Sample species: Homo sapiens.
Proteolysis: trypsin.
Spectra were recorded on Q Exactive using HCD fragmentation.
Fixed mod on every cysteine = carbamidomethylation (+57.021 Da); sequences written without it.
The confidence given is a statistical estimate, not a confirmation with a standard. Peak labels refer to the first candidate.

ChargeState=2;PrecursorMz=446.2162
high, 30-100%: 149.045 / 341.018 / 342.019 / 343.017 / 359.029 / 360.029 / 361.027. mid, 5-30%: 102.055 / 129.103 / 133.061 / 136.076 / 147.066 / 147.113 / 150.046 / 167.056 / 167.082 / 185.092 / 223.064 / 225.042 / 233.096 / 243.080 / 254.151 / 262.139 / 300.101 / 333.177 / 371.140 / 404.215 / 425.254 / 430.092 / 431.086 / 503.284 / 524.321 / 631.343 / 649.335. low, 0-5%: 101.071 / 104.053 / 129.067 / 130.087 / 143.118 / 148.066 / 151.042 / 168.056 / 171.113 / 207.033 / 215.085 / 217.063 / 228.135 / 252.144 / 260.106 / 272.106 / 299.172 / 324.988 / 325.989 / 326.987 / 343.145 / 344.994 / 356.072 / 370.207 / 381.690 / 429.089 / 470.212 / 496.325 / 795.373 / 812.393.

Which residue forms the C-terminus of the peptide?
K (lysine).

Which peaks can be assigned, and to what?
{"y1": 147.113, "y2": 262.139, "y3": 333.177, "y4": 404.215, "y5": 503.284, "y5^2": 252.144, "y7": 631.343, "y8^2": 381.690, "y1-18": 129.103, "y1-17": 130.087, "b2-18": 243.080, "b3-18": 300.101, "b4-18": 371.140, "b5-18": 470.212, "a1": 102.055, "a2": 233.096, "M immonium": 104.053}

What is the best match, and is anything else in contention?
EMGAVAADK (confidence 0.99)

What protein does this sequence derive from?
BAG family molecular chaperone regulator 3 (BAG3, O95817), residues 526 to 534.

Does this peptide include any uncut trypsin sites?
No, none.

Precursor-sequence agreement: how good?
Calc. m/z 446.2157, error +1.2 ppm.